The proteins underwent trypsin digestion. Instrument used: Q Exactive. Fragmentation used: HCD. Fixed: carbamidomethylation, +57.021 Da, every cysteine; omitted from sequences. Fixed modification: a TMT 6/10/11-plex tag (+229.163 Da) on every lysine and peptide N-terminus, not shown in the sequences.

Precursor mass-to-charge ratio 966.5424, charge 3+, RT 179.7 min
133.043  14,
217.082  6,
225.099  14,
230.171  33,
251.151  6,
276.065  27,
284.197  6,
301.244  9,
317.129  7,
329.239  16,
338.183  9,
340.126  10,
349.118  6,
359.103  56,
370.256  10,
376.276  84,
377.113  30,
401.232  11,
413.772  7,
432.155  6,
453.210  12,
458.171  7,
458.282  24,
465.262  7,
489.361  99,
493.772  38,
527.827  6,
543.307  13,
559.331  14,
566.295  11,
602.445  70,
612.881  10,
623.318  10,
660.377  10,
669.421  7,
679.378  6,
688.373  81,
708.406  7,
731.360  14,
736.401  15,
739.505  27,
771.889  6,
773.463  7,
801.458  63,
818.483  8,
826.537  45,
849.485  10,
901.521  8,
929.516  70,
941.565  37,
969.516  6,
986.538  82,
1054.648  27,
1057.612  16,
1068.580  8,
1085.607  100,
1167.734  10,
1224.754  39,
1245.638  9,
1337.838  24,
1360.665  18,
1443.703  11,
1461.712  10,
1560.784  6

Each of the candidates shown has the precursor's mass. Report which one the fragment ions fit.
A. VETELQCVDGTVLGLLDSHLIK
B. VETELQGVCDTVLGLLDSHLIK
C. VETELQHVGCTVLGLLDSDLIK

B = VETELQGVCDTVLGLLDSHLIK. b and y ion matches: 24 for A, 27 for B and 9 for C.

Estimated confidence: confident
Assigned peaks: Imm-C(cam) = 133.04; int DT = 217.08; int SH = 225.10; whole tag = 230.17; int HL = 251.15; int CD = 276.07; int LGL = 284.20; a1 = 301.24; int GVC = 317.13; b1 = 329.24; int SHL = 338.18; int DSH = 340.13; int CDT-H2O = 359.10; y4++ = 370.26; y1 = 376.28; int CDT = 377.11; y5++ = 413.77; int GVCD = 432.16; int LDSH = 453.21; b2 = 458.28; y2 = 489.36; y7++ = 527.83; b3 = 559.33; y3 = 602.45; y9++ = 612.88; a4 = 660.38; y10++ = 669.42; b4 = 688.37; y4 = 739.51; a5 = 773.46; b5 = 801.46; y13-NH3++ = 818.48; y5 = 826.54; a6 = 901.52; b6 = 929.52; y6 = 941.57; b7-NH3 = 969.52; b7 = 986.54; y7 = 1054.65; a8 = 1057.61; b8-NH3 = 1068.58; b8 = 1085.61; y8 = 1167.73; y9 = 1224.75; b9 = 1245.64; y10 = 1337.84; b10 = 1360.67; b11-H2O = 1443.70; b11 = 1461.71; b12 = 1560.78